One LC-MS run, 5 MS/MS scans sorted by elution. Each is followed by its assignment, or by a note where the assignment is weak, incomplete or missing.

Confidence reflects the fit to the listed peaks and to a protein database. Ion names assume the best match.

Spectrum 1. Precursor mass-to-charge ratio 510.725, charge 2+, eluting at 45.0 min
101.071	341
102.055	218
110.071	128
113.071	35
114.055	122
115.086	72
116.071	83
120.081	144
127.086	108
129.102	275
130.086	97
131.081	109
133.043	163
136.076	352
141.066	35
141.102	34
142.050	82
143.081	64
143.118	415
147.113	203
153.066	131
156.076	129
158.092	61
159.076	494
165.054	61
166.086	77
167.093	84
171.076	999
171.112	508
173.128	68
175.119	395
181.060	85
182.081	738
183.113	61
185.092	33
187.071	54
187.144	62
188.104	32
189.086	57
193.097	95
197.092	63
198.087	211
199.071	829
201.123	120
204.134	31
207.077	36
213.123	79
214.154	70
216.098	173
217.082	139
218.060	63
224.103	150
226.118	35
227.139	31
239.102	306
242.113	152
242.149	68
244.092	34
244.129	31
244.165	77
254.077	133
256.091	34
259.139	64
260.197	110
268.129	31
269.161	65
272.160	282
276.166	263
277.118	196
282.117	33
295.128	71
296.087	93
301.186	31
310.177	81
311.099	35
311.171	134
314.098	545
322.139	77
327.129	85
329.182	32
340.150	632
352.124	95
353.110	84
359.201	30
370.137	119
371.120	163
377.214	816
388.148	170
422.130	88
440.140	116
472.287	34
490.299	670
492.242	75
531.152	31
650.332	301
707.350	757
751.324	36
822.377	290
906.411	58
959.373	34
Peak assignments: 114.055 a1 | 133.043 immonium C(cam) | 142.050 b1 | 158.092 y1-17 | 171.076 a2 | 175.119 y1 | 181.060 b2-18 | 199.071 b2 | 259.139 y2-17 | 276.166 y2 | 296.087 b3-18 | 314.098 b3 | 353.110 b4-18 | 359.201 y3-18 | 371.120 b4 | 377.214 y3 | 472.287 y4-18 | 490.299 y4 | 531.152 b5 | 650.332 y5 | 707.350 y6 | 822.377 y7
Proposed sequence: [Delta:H(2)C(2)]-DGDGC[Carbamidomethyl]ITTR (85%) / something else (15%)
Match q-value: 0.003
Organism: Homo sapiens

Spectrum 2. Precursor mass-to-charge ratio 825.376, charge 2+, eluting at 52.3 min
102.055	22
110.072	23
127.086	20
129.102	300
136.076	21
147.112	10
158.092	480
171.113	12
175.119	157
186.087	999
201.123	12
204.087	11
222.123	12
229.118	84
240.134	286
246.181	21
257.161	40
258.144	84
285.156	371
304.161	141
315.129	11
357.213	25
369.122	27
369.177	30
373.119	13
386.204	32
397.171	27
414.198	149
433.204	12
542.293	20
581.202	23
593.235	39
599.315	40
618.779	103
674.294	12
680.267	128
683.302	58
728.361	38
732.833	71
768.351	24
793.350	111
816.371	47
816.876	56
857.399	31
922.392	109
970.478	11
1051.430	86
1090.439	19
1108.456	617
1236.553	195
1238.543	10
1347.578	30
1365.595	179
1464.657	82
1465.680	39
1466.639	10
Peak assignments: 102.055 immonium E | 158.092 a2 | 171.113 AV internal | 175.119 y1 | 186.087 b2 | 201.123 LS internal | 229.118 VE internal | 240.134 EK-18 internal | 257.161 a3 | 258.144 EK internal | 285.156 b3 | 304.161 y2 | 357.213 VEK internal | 386.204 a4 | 414.198 b4 | 433.204 y3 | 542.293 b5 | 593.235 y4 | 599.315 b6 | 618.779 y10^2 | 674.294 y11-18^2 | 680.267 y5 | 683.302 y11^2 | 728.361 b7 | 732.833 y12^2 | 768.351 y13^2 | 793.350 y6 | 816.371 p-18^2 | 816.876 p-18^2 M+1 | 857.399 b8 | 922.392 y7 | 970.478 b9 | 1051.430 y8 | 1090.439 y9-18 | 1108.456 y9 | 1236.553 y10 | 1347.578 y11-18 | 1365.595 y11 | 1464.657 y12
Proposed sequence: [Carbamidomethyl]-GAVEKGEELSC[Carbamidomethyl]EER (90%)
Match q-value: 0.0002
Organism: Homo sapiens

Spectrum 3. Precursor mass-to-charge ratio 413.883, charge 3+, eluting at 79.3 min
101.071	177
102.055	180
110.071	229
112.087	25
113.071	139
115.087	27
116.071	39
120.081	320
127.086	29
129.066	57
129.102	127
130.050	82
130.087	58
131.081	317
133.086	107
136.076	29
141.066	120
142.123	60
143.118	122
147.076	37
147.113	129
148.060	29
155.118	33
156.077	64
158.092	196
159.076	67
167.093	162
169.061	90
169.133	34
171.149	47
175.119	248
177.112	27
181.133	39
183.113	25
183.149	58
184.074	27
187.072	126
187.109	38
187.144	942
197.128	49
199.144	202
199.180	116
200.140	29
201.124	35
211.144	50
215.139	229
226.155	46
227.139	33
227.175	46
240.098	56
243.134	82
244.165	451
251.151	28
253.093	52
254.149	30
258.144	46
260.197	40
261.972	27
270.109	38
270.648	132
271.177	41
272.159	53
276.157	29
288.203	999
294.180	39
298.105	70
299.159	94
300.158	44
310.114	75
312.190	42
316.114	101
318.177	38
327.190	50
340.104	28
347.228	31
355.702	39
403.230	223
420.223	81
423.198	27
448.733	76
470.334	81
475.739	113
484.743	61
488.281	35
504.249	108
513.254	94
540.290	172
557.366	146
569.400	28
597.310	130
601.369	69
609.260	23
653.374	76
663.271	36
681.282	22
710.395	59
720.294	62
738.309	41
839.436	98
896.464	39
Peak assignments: 102.055 immonium E | 110.071 immonium H | 112.087 immonium R-17 | 131.081 a1 | 158.092 y1-17 | 159.076 b1 | 175.119 y1 | 244.165 a2 | 254.149 b2-18 | 270.648 y4^2 | 271.177 y2-17 | 272.159 b2 | 288.203 y2 | 298.105 EGE-18 internal | 300.158 LEG internal | 316.114 EGE internal | 327.190 y5^2 | 403.230 y3 | 420.223 y7^2 | 475.739 y8-18^2 | 484.743 y8^2 | 540.290 y4 | 653.374 y5 | 839.436 y7
Proposed sequence: [Carbamidomethyl]-TLEGELHDLR (40%) / TLEGELH[Carbamidomethyl]DLR (25%) / TLEGE[Carbamidomethyl]LHDLR (10%) / something else (25%)

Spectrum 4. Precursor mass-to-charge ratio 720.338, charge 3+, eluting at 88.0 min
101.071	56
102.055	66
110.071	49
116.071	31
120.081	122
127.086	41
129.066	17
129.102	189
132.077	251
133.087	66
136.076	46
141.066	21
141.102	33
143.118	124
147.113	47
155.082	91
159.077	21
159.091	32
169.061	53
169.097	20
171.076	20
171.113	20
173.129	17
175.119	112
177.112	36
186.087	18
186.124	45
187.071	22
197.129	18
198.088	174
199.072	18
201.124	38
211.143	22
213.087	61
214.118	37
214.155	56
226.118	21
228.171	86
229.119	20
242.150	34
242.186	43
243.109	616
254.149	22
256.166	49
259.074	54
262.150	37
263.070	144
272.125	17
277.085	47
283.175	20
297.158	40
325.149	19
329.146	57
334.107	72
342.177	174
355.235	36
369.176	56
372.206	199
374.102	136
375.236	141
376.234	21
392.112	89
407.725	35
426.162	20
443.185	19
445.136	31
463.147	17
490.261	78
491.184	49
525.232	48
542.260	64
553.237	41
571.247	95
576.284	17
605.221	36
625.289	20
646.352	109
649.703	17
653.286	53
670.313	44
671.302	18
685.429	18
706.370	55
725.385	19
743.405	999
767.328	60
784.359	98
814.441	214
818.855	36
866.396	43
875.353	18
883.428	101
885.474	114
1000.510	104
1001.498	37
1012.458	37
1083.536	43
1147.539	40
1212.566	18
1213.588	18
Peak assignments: 101.071 immonium Q | 102.055 immonium E | 127.086 PG-28 internal | 141.102 AP-28 internal | 155.082 PG internal | 159.077 DA-28 internal | 169.097 AP internal | 173.129 LS-28 internal | 175.119 y1 | 186.124 VN-28 internal | 187.071 DA internal | 201.124 LS internal | 214.118 VN internal | 226.118 APG internal | 229.119 VE internal | 243.109 b2 | 254.149 PGV internal | 259.074 EM[Oxidation]-18 internal | 262.150 y2 | 263.070 M[Oxidation]D internal | 272.125 GDV internal | 277.085 EM[Oxidation] internal | 297.158 AAPG internal | 325.149 b3-17 | 329.146 DVN internal | 334.107 M[Oxidation]DA internal | 342.177 b3 | 369.176 PGVD internal | 372.206 y7^2 | 374.102 EM[Oxidation]D-18 internal | 375.236 y3 | 392.112 EM[Oxidation]D internal | 407.725 y8^2 | 463.147 EM[Oxidation]DA internal | 490.261 y4 | 491.184 VEM[Oxidation]D internal | 553.237 b6-18 | 571.247 b6 | 646.352 y6 | 653.286 b7-17 | 670.313 b7 | 743.405 y7 | 767.328 b8-17 | 784.359 b8 | 814.441 y8 | 866.396 b9-17 | 883.428 b9 | 885.474 y9 | 1000.510 y10 | 1083.536 y11-64 | 1147.539 y11
Proposed sequence: [Carbamidomethyl]-GQVGGDVNVEM[Oxidation]DAAPGVDLSR (65%) / something else (35%)

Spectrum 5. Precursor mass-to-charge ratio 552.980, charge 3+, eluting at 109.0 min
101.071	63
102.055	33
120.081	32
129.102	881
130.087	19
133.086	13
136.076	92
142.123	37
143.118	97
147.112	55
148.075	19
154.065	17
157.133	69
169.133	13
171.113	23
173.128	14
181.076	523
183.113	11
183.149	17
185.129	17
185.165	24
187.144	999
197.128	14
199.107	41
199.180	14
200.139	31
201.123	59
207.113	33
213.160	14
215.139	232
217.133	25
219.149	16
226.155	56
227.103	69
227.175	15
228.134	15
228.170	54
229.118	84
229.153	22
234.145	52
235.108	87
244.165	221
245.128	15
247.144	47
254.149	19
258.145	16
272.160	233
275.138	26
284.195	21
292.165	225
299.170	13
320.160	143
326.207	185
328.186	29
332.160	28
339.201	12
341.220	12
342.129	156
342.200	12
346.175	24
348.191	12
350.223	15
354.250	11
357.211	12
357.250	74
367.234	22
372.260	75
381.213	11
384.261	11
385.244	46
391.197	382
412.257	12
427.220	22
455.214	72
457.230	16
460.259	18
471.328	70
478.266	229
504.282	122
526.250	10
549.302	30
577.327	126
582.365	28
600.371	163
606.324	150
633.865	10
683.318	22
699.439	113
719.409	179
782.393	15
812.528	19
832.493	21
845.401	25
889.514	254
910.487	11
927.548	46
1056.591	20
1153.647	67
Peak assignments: 102.055 immonium E | 129.102 a1 | 130.087 y1-17 | 136.076 immonium Y | 147.112 y1 | 226.155 y2-18 | 244.165 y2 | 292.165 a2 | 320.160 b2 | 328.186 DLV internal | 339.201 EVK-18 internal | 341.220 y6-18^2 | 342.129 PED internal | 342.200 LVE internal | 348.191 YAL internal | 350.223 y6^2 | 354.250 y3-18 | 357.211 EVK internal | 372.260 y3 | 391.197 b3 | 455.214 LPED internal | 457.230 EDLV internal | 471.328 y4 | 504.282 b4 | 577.327 y10^2 | 582.365 y5-18 | 600.371 y5 | 633.865 y11^2 | 699.439 y6 | 812.528 y7 | 845.401 b7 | 927.548 y8 | 1056.591 y9 | 1153.647 y10
Proposed sequence: [Carbamidomethyl]-VYALPEDLVEVKPK (75%) / something else (25%)

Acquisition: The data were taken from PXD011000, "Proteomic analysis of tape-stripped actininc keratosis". The origin of the sample is Homo sapiens. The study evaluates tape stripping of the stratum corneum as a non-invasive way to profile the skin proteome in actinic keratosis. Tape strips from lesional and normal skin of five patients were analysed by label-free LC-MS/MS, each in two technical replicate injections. Sample conditions: material: skin stratum corneum (tape strip); clinical group: actinic keratosis lesion. Cleavage enzyme: trypsin. Fragment spectra were generated by HCD and measured on Q Exactive.